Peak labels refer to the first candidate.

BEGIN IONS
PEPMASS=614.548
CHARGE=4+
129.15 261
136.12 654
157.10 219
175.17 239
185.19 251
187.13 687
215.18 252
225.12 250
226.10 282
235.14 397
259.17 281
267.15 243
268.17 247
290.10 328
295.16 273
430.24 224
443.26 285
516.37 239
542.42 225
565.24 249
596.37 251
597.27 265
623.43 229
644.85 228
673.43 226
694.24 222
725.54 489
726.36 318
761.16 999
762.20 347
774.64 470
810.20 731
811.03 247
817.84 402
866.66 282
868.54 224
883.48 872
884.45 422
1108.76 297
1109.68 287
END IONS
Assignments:
  175.17 y1 +R
  443.26 y3 +HM
  542.42 y4 +V
  673.43 y5 +M
  883.48 y7 +PL
  1108.76 y9 +PK
  774.64 y13^2
  810.20 y14^2 +A
  866.66 y15^2 +L
  290.10 b3 +TGM
  623.43 b6 +YVA
  157.10 y1-18
  725.54 y13-98^2
  761.16 b21^3 or y14-98^2
  136.12 Imm-Y
  884.45 y7 13C
Sequence: TGMYVATLAGSQS(+79.97)PKPLMVHMR (confidence 0.85); alternatively TGMYVATLAGS(+79.97)QSPKPLMVHMR (confidence 0.15)
Theoretical neutral mass: 2454.1623 Da
Explained intensity: 50%
Backbone bonds with an ion: 11 of 21
Protein's organism: Mus musculus
Order not shown by the fragments: T1-M3, Y4-A6, G10-S13, P14-K15, P16-L17, H20-M21

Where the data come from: Organism of origin: Mus musculus. The mass spectrometer used for acquisition was Orbitrap Fusion Lumos. Expect fragment mass errors of up to 0.5 m/z.